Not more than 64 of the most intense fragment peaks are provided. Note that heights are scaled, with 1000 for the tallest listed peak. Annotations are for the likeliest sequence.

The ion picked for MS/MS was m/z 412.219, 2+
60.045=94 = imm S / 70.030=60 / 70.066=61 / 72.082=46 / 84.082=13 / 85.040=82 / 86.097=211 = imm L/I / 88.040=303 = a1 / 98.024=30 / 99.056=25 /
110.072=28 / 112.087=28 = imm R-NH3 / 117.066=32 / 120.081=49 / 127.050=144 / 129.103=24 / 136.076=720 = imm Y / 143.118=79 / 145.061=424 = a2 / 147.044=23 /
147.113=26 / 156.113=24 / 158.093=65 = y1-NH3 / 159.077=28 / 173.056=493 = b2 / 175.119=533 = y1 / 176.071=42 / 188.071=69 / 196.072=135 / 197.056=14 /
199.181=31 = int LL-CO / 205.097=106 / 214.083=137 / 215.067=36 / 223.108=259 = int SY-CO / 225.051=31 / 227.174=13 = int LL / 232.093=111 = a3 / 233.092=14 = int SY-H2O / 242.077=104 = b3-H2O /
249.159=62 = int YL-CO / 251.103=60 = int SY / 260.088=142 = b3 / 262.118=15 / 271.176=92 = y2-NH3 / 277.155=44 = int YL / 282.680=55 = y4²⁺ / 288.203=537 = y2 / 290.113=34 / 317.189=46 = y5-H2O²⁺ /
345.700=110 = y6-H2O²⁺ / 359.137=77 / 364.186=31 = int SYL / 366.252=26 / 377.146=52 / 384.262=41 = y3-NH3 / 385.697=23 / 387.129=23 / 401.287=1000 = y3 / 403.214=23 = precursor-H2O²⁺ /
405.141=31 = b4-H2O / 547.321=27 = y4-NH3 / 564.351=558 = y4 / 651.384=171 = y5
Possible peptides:
1. DGSYLLR: 0.99
PTMs: none
Calculated mass: 822.4236 Da
Intensity explained: 80%
Cleavages seen: 5 of 6
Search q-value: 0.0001
From protein: ABC transporter ATP-binding protein (FRAAL5692, Q0RDZ2)
Measured neutral mass: 822.423 Da

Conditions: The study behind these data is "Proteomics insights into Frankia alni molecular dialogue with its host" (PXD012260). This sample is of Frankia alni ACN14a origin. Conditions of this sample: strain: ACN14a. The sample was digested using trypsin. Acquisition instrument: Q Exactive.